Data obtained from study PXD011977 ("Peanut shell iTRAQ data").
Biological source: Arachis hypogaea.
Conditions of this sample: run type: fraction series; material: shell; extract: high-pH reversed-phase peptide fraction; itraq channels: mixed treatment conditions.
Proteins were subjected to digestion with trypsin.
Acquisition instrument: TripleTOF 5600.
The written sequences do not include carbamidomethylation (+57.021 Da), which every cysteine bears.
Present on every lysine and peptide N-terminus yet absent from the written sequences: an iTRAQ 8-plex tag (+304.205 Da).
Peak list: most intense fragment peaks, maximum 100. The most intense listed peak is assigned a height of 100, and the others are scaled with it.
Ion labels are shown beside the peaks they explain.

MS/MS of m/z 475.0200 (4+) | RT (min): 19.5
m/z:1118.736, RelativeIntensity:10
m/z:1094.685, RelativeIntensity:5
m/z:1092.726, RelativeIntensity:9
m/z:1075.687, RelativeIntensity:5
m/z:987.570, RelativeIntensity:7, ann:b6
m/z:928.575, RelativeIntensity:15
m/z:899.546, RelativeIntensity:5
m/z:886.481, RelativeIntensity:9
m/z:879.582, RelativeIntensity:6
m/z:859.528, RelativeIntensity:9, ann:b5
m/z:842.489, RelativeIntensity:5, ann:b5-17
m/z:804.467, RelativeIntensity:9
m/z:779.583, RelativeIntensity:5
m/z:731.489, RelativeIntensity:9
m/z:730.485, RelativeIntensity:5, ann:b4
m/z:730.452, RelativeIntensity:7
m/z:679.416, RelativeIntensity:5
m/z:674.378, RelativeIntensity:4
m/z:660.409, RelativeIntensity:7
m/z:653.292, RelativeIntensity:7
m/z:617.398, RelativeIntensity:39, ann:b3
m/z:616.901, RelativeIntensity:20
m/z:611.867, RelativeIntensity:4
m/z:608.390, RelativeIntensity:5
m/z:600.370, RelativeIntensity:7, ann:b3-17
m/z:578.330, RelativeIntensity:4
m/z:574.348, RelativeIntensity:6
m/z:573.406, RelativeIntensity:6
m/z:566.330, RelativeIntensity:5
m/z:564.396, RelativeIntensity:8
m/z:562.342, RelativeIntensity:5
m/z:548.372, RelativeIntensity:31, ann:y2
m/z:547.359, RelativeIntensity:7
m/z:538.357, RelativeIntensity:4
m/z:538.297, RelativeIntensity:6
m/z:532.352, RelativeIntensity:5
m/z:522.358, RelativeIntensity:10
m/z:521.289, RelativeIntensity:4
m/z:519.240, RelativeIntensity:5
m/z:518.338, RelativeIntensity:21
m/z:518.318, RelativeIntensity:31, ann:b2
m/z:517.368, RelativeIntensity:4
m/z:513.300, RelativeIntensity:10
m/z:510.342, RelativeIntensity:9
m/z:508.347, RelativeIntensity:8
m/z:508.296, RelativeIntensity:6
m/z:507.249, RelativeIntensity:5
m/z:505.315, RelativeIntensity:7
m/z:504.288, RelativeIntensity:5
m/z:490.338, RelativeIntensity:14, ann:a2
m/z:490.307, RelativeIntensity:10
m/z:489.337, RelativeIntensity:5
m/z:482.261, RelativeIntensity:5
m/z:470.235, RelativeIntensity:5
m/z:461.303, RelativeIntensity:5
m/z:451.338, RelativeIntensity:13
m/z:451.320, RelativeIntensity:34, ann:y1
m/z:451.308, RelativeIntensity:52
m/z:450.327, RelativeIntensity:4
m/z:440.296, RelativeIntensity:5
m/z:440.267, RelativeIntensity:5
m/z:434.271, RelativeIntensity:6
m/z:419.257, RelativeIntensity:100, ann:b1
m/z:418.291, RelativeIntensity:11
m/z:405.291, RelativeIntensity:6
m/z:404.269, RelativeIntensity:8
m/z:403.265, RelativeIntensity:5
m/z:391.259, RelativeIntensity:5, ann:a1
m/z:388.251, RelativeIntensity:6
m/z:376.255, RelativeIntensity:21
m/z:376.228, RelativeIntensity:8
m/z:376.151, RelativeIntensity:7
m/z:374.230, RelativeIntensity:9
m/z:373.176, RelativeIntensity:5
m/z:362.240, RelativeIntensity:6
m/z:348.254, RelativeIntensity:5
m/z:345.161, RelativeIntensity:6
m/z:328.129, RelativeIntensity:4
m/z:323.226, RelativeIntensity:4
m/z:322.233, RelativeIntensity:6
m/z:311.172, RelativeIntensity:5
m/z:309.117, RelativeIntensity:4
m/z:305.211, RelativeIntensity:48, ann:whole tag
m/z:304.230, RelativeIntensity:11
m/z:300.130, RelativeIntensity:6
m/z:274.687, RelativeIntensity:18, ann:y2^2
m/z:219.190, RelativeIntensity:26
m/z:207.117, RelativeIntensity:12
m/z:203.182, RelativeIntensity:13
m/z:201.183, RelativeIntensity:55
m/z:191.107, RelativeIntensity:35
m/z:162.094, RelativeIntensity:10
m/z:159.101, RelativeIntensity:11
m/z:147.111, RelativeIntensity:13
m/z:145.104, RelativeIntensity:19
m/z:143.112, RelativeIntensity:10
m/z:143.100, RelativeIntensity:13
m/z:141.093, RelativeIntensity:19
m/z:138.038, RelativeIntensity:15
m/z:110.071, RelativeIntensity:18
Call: NVVIEQSFGAPK, 0.99
Calculated mass: 1896.0930 Da | Precursor error: -22.2 ppm | Intensity explained: 30% | Bonds covered: 8 of 11 | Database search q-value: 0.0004 | Measured neutral mass: 1896.051 Da | Stretches of unproven order: S7-A10